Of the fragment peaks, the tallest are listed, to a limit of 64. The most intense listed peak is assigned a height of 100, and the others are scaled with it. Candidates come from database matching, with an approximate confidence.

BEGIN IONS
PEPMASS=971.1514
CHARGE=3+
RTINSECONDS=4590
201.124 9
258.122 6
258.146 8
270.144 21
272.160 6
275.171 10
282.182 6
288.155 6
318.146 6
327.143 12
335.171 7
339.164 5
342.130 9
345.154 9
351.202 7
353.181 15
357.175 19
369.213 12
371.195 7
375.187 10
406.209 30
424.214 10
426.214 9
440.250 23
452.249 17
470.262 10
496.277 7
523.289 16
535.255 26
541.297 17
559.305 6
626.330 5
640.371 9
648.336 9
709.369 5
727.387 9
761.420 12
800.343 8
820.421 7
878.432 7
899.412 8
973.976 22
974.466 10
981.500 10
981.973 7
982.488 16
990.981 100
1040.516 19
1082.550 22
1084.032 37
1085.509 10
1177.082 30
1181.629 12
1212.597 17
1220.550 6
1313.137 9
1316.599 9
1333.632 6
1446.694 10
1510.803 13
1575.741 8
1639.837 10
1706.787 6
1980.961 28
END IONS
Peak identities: 275.171 (y2), 406.209 (y3), 535.255 (y4), 648.336 (y5), 761.420 (y6), 981.500 (y8), 1082.550 (y9), 1181.629 (y10), 727.387 (y13++), 1510.803 (y14), 1639.837 (y15), 820.421 (y15++), 1980.961 (y18), 990.981 (y18++), 1040.516 (y19++), 1084.032 (y20++), 1177.082 (y21++), 1212.597 (y22++), 288.155 (b3), 375.187 (b4), 559.305 (b6), 258.146 (y2-NH3), 981.973 (y18-H2O++), 270.144 (b3-H2O), 357.175 (b4-H2O), 470.262 (b5-H2O), 541.297 (b6-H2O), 201.124 (SL internal), 258.122 (AW internal), 272.160 (SLA internal), 327.143 (AWS-H2O internal), 342.130 (PED internal), 345.154 (AWS internal)
Candidate: TSVSLAWSVPEDEGGSKVTGYLIEMQK (0.99)
Elemental formula: C128H203N31O44S
Theoretical neutral mass: 2910.4321 Da
Precursor mass error: +0.1 ppm
Backbone bonds with an ion: 18 of 26
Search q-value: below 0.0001
Source protein: Titin (Ttn, A2ASS6)
Position in protein: 31836-31862
Precursor neutral mass: 2910.432 Da

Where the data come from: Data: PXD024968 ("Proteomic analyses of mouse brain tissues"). Sample origin: Mus musculus. The digestion used trypsin. Precursors were fragmented using HCD; instrument: Q Exactive HF.